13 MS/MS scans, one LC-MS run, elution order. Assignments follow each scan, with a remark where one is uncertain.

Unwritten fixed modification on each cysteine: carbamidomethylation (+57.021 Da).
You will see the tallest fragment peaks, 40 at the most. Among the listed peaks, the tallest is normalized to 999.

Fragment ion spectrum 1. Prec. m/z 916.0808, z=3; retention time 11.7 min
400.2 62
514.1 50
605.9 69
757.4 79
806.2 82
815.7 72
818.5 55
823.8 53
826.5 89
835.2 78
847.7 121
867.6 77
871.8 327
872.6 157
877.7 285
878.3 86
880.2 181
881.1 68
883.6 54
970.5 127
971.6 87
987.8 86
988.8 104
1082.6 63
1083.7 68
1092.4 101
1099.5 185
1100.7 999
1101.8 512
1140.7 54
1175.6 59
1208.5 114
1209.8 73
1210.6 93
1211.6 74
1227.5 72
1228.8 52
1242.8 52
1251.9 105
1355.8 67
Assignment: DQSSKPQTDTSSQKQESGTSSTDSTK isolated at M+1 0.80
Explained peaks: b4-H2O at 400.2, y23+++ at 806.2, y8 at 826.5, y24+++ at 835.2, y25-H2O+++ or y17-NH3++ at 871.8, y25+++ at 877.7, y17++ at 880.2, y9 at 883.6, y10 at 970.5, y10 13C at 971.6, y11-NH3 at 1082.6, y11 at 1099.5, y21++ at 1100.7, b11 at 1175.6, y23++ at 1208.5, y12-NH3 at 1210.6, y12-NH3 13C at 1211.6, y12 at 1227.5, y24-H2O++ at 1242.8, y24++ at 1251.9, y13 at 1355.8

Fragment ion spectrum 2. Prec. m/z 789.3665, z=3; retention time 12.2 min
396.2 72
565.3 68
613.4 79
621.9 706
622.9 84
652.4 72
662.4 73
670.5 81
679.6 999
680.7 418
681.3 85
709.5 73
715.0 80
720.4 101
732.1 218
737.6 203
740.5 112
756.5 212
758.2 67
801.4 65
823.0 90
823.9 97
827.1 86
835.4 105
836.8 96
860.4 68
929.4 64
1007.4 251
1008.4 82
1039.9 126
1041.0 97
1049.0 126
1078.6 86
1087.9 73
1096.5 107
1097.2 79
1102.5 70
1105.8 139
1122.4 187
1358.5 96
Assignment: YKIAFDDEASFAWTESKNDK isolated at M+1 0.60
Explained peaks: y10++ at 613.4, b12++ at 679.6, y6 at 720.4, b19+++ at 740.5, b14++ at 823.9, b7-H2O at 835.4, y8 at 1007.4, y8 13C at 1008.4, y9 at 1078.6, b10-H2O at 1122.4, b12 at 1358.5

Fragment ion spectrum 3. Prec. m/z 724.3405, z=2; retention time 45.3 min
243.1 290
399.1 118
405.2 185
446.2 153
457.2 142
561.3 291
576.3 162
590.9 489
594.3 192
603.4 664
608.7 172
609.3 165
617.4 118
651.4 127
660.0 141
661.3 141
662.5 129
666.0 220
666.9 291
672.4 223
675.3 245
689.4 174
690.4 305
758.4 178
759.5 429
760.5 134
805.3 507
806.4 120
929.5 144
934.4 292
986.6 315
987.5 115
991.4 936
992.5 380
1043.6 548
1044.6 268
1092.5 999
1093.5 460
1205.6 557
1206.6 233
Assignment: IEITGEDEN(+0.98)EAVK 0.98
Molecular formula: C60H98N14O27
Residues the ladder does not order: I1-E2, E10-K13
Explained peaks: b2 at 243.1, y4 at 446.2, b4 at 457.2, y5 at 561.3, y11-H2O++ at 594.3, y11++ at 603.4, y6-H2O at 672.4, y6 at 690.4, b7 at 758.4, y7 at 805.3, y7 13C at 806.4, y8 at 934.4, y9 at 991.4, y9 13C at 992.5, y10 at 1092.5, y10 13C at 1093.5, y11 at 1205.6, y11 13C at 1206.6

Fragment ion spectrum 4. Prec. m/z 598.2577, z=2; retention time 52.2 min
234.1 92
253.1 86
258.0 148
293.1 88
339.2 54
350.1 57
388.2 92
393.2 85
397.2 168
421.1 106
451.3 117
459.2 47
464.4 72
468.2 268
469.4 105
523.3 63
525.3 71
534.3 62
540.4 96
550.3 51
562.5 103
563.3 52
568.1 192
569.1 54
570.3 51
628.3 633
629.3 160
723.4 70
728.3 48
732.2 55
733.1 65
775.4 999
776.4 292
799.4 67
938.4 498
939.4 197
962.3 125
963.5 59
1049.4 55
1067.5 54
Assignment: AGEYFCAYSK 0.99
Molecular formula: C54H74N12O17S
Residues the ladder does not order: A1-G2, S9-K10
Explained peaks: y2 at 234.1, b3 at 258.0, y6++ at 388.2, a4 at 393.2, y3 at 397.2, b4 at 421.1, y4-NH3 at 451.3, y4 at 468.2, y4 13C at 469.4, y8++ at 534.3, b5-H2O at 550.3, y5 at 628.3, y5 13C at 629.3, b6 at 728.3, y6 at 775.4, y6 13C at 776.4, b7 at 799.4, y7 at 938.4, y7 13C at 939.4, b8 at 962.3, b8 13C at 963.5, y8 at 1067.5

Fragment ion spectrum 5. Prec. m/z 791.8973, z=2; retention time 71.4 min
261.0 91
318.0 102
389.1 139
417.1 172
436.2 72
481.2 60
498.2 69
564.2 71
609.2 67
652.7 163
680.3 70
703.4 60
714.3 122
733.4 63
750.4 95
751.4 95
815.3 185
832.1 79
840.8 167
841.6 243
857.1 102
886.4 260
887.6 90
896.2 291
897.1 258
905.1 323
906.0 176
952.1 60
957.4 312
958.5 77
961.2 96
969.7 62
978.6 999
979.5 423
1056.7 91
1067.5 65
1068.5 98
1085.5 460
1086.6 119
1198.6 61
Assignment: VGNNIQAATGEFSFK 0.90
Molecular formula: C70H107N19O23
Residues the ladder does not order: V1-N4, G10-K15
Explained peaks: b5-NH3 at 481.2, b5 at 498.2, b6-NH3 at 609.2, b7-NH3 at 680.3, y6 at 714.3, y14-H2O++ at 733.4, b8-H2O at 750.4, y7 at 815.3, y8 at 886.4, y8 13C at 887.6, y9 at 957.4, y9 13C at 958.5, y10-H2O at 1067.5, y10-NH3 at 1068.5, y10 at 1085.5, y10 13C at 1086.6, y11 at 1198.6

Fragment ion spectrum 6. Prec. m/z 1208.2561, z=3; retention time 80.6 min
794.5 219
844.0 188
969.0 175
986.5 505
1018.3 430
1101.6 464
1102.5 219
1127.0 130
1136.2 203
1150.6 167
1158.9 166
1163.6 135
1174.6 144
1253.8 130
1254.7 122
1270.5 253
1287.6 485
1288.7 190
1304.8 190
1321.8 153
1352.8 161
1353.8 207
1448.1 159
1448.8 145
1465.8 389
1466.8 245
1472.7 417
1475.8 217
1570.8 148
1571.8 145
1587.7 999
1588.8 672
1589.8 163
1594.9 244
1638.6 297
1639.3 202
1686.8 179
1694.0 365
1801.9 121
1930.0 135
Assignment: IANNYKFEGTDVIEVQN(+0.98)VN(+0.98)GQWDGQQNLVEAK 0.80; IANNYKFEGTDVIEVQ(+0.98)NVN(+0.98)GQWDGQQNLVEAK 0.15
The site of the modification is ambiguous.
Explained peaks under the best match: y14++ at 794.5, y15++ at 844.0, b17++ at 969.0, y9 at 986.5, b18++ at 1018.3, y10 at 1101.6, y10 13C at 1102.5, y20++ at 1136.2, y11-NH3 at 1270.5, y11 at 1287.6, y11 13C at 1288.7, b12 at 1352.8, b13-NH3 at 1448.8, b13 at 1465.8, b13 13C at 1466.8, y13 at 1472.7, b26++ at 1475.8, y14-NH3 at 1570.8, y14-NH3 13C at 1571.8, y14 at 1587.7, y14 13C at 1588.8, b29++ at 1638.6, y15 at 1686.8, b15 at 1694.0, y16 at 1801.9, y17 at 1930.0

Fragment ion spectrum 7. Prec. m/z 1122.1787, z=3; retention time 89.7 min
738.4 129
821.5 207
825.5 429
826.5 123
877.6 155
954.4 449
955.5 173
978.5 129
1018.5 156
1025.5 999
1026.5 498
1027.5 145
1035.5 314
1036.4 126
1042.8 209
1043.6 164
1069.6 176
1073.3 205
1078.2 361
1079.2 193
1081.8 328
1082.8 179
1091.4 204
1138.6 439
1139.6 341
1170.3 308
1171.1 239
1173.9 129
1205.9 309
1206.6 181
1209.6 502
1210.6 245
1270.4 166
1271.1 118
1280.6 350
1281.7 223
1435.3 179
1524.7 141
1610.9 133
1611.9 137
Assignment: N(+0.98)YGPEAHEHPDFVM(+15.99)LSNEAAIAESLEYASR 0.35; NYGPEAHEHPDFVM(+15.99)LSN(+0.98)EAAIAESLEYASR 0.25; N(+0.98)YGPEAHEHP(+15.99)DFVMLSNEAAIAESLEYASR 0.10; NYGPEAHEHPDFVM(+15.99)LSNEAAIAESLEYASR isolated at M+1 0.05
Explained peaks under the best match: y6 at 738.4, b14++ at 821.5, y7 at 825.5, y7 13C at 826.5, y8 at 954.4, y8 13C at 955.5, b17++ at 978.5, b9-H2O at 1018.5, y9 at 1025.5, y9 13C at 1026.5, b28+++ at 1035.5, b18++ at 1042.8, b19-H2O++ at 1069.6, y10 at 1138.6, y10 13C at 1139.6, b21++ at 1170.3, b22++ at 1205.9, y11 at 1209.6, y11 13C at 1210.6, b23++ at 1270.4, y12 at 1280.6, y12 13C at 1281.7, b26++ at 1435.3, y15 at 1610.9, y15 13C at 1611.9

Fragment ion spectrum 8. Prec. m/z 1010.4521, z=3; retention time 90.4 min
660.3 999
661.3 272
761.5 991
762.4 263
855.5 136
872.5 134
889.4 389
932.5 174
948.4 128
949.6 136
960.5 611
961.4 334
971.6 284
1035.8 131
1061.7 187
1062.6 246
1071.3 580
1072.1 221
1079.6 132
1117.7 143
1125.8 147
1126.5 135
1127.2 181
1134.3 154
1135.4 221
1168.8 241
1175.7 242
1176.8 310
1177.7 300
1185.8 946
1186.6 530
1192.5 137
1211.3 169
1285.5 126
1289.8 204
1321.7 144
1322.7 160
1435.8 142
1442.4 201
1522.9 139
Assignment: PTVFFGNWENENSSMNSQAQTPTWEK 0.90
Molecular formula: C133H189N35O45S
Residues the ladder does not order: P1-N7, E9-N10, S13-M15, P22-E25
Explained peaks: y5 at 660.3, y5 13C at 661.3, y6 at 761.5, y6 13C at 762.4, y7-NH3 at 872.5, y7 at 889.4, b8-NH3 at 932.5, b8 at 949.6, y8 at 960.5, y8 13C at 961.4, b17++ at 971.6, b18++ at 1035.8, b19++ at 1071.3, y19++ at 1134.3, b20++ at 1135.4, y10 at 1175.7, b21-H2O++ at 1176.8, b21++ at 1185.8, b10 at 1192.5, y11 at 1289.8, b11 at 1321.7, b12 at 1435.8, b25++ at 1442.4

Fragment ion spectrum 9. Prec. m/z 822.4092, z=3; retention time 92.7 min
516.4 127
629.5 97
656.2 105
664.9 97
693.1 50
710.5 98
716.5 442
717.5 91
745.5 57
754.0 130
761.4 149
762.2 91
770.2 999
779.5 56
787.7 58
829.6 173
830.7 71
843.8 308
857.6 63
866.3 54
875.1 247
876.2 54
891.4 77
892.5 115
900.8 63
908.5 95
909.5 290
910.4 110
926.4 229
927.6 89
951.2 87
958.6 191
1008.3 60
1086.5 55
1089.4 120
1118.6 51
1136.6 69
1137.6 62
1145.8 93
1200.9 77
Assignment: GNNYNTN(+0.98)FPIQNQEISLEVLR isolated at M+1 0.55; GN(+0.98)NYNTNFPIQNQEISLEVLR isolated at M+1 0.25
Explained peaks under the best match: y4 at 516.4, y5 at 629.5, y11++ at 664.9, y6 at 716.5, y6 13C at 717.5, b13++ at 754.0, y13++ at 770.2, b7 at 779.5, y7 at 829.6, y7 13C at 830.7, y14++ at 843.8, b15++ at 875.1, b16-H2O++ or b8-NH3 at 909.5, b8 at 926.4, b8 13C at 927.6, y8 at 958.6, y9 at 1086.5, b10-H2O at 1118.6, b20++ at 1145.8

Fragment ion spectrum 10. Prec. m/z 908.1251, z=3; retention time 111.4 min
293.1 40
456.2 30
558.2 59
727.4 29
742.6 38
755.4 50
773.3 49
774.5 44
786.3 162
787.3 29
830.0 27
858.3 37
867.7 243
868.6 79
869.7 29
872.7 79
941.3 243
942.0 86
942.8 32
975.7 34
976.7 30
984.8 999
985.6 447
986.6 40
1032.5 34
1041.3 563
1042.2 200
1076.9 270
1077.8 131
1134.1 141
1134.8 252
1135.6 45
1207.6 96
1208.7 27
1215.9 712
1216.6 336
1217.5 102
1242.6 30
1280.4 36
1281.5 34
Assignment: YEYDALSFYSQLQELVSKPNSIK 0.99
Molecular formula: C125H188N28O40
Residues the ladder does not order: Y1-E2, Q11-L12, Q13-L15, S17-K23
Explained peaks: b2 at 293.1, b3 at 456.2, a6 at 727.4, y13++ at 742.6, b6 at 755.4, y7 at 773.3, y14++ at 786.3, y15++ at 867.7, y8 at 872.7, y16++ at 941.3, y17++ at 984.8, y18++ at 1041.3, y19++ at 1076.9, y20++ at 1134.1, y21++ at 1215.9, y11 at 1242.6

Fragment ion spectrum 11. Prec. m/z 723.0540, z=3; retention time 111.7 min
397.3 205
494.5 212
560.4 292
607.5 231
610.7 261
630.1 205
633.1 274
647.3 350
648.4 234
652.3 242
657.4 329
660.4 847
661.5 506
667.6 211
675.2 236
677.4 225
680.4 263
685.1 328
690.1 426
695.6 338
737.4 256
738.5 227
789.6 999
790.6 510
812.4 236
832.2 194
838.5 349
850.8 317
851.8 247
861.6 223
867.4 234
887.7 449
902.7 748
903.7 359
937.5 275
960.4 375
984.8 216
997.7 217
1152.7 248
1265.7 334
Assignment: FTPDYIIDADLIEPAVVFK isolated at M+1 0.90
Molecular formula: C104H156N20O30
Residues the ladder does not order: F1-I6, I7-L11, P14-V16, V17-K19
Explained peaks: b11++ at 633.1, y6 at 660.4, b12-H2O++ at 680.4, b6 at 737.4, y7 at 789.6, y7 13C at 790.6, b16++ at 887.7, y8 at 902.7, y8 13C at 903.7, b17++ or a8 at 937.5, y9-H2O at 997.7

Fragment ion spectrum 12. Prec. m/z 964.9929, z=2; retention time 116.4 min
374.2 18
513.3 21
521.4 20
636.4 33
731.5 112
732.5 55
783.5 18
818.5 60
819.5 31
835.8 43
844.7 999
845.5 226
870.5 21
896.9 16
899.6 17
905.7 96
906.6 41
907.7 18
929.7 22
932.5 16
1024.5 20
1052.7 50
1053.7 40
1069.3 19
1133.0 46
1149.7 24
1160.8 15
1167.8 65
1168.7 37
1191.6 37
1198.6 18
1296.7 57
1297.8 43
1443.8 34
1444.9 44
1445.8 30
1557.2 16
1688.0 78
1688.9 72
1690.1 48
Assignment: LQPFFEDFSSPFLNLK 0.99
Molecular formula: C94H133N19O25
Residues the ladder does not order: L1-Q2, P3-F4, P11-K16
Explained peaks: y6 at 731.5, y6 13C at 732.5, y7 at 818.5, y7 13C at 819.5, y14++ at 844.7, y8 at 905.7, y8 13C at 906.6, b8 at 1024.5, y9 at 1052.7, y9 13C at 1053.7, y10-H2O at 1149.7, y10 at 1167.8, y10 13C at 1168.7, b10 at 1198.6, y11 at 1296.7, y11 13C at 1297.8, y12 at 1443.8, y14 at 1688.0, y14 13C at 1688.9

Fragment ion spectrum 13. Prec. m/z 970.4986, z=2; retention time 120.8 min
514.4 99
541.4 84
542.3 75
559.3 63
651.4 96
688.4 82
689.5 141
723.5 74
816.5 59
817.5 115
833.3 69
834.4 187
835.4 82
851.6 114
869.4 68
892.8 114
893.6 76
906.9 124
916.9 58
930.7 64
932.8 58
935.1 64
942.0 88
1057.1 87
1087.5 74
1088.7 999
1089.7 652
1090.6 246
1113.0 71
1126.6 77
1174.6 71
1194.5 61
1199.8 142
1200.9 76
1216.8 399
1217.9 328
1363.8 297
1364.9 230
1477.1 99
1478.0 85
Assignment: SNNFLFQPVLQMMEIK isolated at M+1 0.90
Molecular formula: C88H139N21O24S2
Residues the ladder does not order: S1-F4, P8-V9, L10-Q11, M12-K16
Explained peaks: b5-NH3 at 559.3, y5 at 651.4, b6 at 723.5, b7-NH3 at 834.4, b7-NH3 13C at 835.4, b7 at 851.6, y7 at 892.8, b8-H2O at 930.7, y9 at 1088.7, y9 13C at 1089.7, y10-NH3 at 1199.8, y10-NH3 13C at 1200.9, y10 at 1216.8, y10 13C at 1217.9, y11 at 1363.8, y11 13C at 1364.9, y12 at 1477.1, y12 13C at 1478.0

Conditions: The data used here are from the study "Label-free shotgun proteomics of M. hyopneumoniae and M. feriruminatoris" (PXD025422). Species in the dataset: Mesomycoplasma hyopneumoniae 232 and Mycoplasma feriruminatoris. Recorded for this sample: strain: 232; material: cells; medium: Hayflick medium without glucose with 0.5% sodium pyruvate; time: 48 h growth. The protease here was trypsin. Instrument: LTQ Orbitrap Velos (fragmentation by CID). Low-resolution MS/MS; allow 0.5 m/z on fragment masses.